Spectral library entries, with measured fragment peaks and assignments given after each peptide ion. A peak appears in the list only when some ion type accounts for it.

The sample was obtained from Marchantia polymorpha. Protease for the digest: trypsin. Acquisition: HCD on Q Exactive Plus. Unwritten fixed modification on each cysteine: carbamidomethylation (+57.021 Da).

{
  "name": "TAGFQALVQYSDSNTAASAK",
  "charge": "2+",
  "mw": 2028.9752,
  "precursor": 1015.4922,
  "m_z": [101.0713, 120.0811, 129.1019, 136.0757, 147.1124, 230.1136, 305.1809, 333.1558, 404.1928, 505.2432, 558.2648, 576.2737, 671.3477, 749.3830, 770.4100, 788.4180, 864.4117, 951.4340, 1114.4958, 1224.5409, 1225.5233, 1242.5443, 1341.6238, 1454.7111],
  "ab": [2009, 2733, 4915, 1685, 3383, 1590, 1675, 1390, 1881, 1904, 3067, 2158, 3776, 1803, 2215, 2015, 1923, 6659, 7435, 1813, 3300, 9058, 10000, 4538],
  "ann": ["imm Q", "imm F", "y1-H2O", "imm Y", "y1", "b3", "y3", "internal GFQ", "internal AGFQ", "b5", "b6-H2O", "b6", "b7-H2O", "y8", "b8-H2O", "b8", "y9", "y10", "y11", "y12-H2O", "y12-NH3", "y12", "y13", "y14"]
}
Estimated probability: 99%

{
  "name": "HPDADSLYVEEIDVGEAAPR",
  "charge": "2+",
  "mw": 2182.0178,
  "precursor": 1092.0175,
  "m_z": [110.0713, 175.1193, 235.1184, 255.1448, 272.1712, 284.1237, 332.1346, 343.2081, 350.1466, 399.1509, 414.2445, 421.1834, 518.1976, 536.2084, 599.2703, 600.3083, 699.3779, 708.3354, 718.3172, 736.3235, 814.4048, 899.3914, 927.4889, 998.4554, 1023.4863, 1056.5328, 1083.0095, 1127.4930, 1185.5741, 1256.5302, 1284.6438, 1447.7017, 1466.6442, 1484.6606, 1560.7974, 1647.8191, 1762.8341, 1833.8871, 1931.8965, 1948.9130, 2045.9540],
  "ab": [833, 190, 3389, 221, 329, 163, 1181, 150, 127, 546, 476, 164, 314, 410, 179, 488, 1316, 141, 187, 309, 460, 374, 430, 349, 1240, 493, 10000, 175, 1165, 174, 975, 1177, 181, 289, 257, 762, 301, 729, 353, 1373, 283],
  "ann": ["imm H", "y1", "b2", "y2-NH3", "y2", "internal PDA", "b3-H2O", "y3", "b3", "internal PDAD", "y4", "b4", "b5-H2O", "b5", "internal PDADSL", "y6", "y7", "a7", "b7-H2O", "b7", "y8", "b8", "y9", "b9", "y19 2+", "y10", "parent-H2O 2+", "b10", "y11", "b11", "y12", "y13", "b13-H2O", "b13", "y14", "y15", "y16", "y17", "y18-NH3", "y18", "y19"]
}
Estimated probability: 99%

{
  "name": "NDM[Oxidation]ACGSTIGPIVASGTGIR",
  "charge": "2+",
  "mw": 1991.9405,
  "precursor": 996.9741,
  "m_z": [175.1185, 185.1641, 213.1587, 230.0763, 263.0695, 284.1959, 313.1137, 345.2252, 359.0990, 360.0871, 377.1111, 379.1113, 420.1531, 431.1231, 446.2736, 448.1482, 503.2926, 590.3246, 591.1546, 608.1794, 648.1755, 661.3611, 735.2111, 752.2363, 760.4323, 835.2633, 948.3565, 970.5642, 1009.5727, 1010.5670, 1027.5863, 1140.6708, 1241.7179, 1328.7433, 1385.7733, 1545.7969, 1616.8447],
  "ab": [1160, 371, 539, 430, 244, 226, 266, 395, 364, 257, 2435, 271, 237, 240, 273, 1523, 692, 1683, 268, 491, 328, 2698, 259, 285, 1196, 394, 596, 2705, 246, 289, 10000, 2252, 1903, 715, 2239, 1858, 831],
  "ann": ["y1", "internal IV-CO", "internal IV", "b2", "internal DM[Oxidation]", "internal IVA", "b3-CH4SO", "y3", "b3-H2O", "b3-NH3", "b3", "internal M[Oxidation]AC", "a4", "b4-NH3", "y4", "b4", "y5", "y6", "b5-NH3", "b5", "b6-NH3", "y7", "b7-NH3", "b7", "y8", "b8-H2O", "b9-H2O", "y10", "y11-H2O", "y11-NH3", "y11", "y12", "y13", "y14", "y15", "y16", "y17"]
}
Estimated probability: 99%

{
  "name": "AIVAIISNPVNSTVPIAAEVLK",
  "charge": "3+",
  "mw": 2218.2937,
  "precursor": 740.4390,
  "m_z": [157.1332, 171.1127, 183.1488, 185.1280, 202.0816, 211.1441, 282.1807, 284.1963, 311.1706, 327.2375, 353.2180, 355.2330, 398.2004, 420.7620, 425.2109, 440.3227, 468.3173, 482.2604, 488.3053, 559.3435, 581.3253, 581.4023, 630.3801, 668.4319, 719.4179, 743.4622, 764.4683, 840.5170, 939.5844, 1040.6334, 1127.6699, 1241.7058],
  "ab": [2051, 355, 1118, 2971, 349, 668, 414, 3191, 1080, 464, 314, 4019, 443, 2800, 298, 544, 2651, 1019, 333, 456, 1187, 1017, 1482, 367, 501, 400, 590, 10000, 1020, 418, 449, 1790],
  "ann": ["a2", "internal VA", "internal PI-CO", "b2", "internal SN", "internal PI", "internal PIA", "b3", "internal NPV", "a4", "internal PIAA", "b4", "internal SNPV", "y8 2+", "internal NPVN", "a5", "b5", "internal PIAAE", "y4", "y5", "internal PIAAEV", "b6", "y6", "b7", "y14 2+", "y7", "b8-H2O", "y8", "y9", "y10", "y11", "y12"]
}
Estimated probability: 99%